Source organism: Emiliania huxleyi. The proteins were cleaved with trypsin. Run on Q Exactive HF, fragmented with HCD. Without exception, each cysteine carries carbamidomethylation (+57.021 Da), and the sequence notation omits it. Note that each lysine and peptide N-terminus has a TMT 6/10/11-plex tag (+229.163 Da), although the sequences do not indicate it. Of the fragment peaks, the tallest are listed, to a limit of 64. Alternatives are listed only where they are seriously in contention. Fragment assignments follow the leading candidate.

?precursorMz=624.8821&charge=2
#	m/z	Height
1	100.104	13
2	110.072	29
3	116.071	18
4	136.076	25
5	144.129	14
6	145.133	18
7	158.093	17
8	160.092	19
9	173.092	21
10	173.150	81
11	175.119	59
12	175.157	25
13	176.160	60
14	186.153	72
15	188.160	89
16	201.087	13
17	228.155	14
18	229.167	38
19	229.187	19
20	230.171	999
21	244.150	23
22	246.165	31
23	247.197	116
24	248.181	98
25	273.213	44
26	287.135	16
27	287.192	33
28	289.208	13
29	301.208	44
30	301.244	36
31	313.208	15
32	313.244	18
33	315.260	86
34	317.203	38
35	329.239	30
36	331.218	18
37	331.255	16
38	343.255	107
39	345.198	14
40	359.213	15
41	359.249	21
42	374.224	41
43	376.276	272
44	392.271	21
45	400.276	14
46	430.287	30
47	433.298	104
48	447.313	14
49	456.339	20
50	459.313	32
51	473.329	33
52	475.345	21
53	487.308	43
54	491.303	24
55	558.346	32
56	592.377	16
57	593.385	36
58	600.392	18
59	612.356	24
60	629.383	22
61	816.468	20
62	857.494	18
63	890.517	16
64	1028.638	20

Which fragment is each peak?
230.171,whole tag
376.276,y1
433.298,y2
487.308,b3
374.224,b2
317.203,b1
459.313,a3
359.249,y1-NH3
816.468,b6
600.392,b4
289.208,a1

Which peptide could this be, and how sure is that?
SGILTDGK (98%)

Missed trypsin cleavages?
No missed cleavages.

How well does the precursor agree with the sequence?
The m/z calculates to 624.8818, so the error is +0.4 ppm.

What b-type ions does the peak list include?
b1, b2, b3, b4 and b6.

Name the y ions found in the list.
y1 and y2.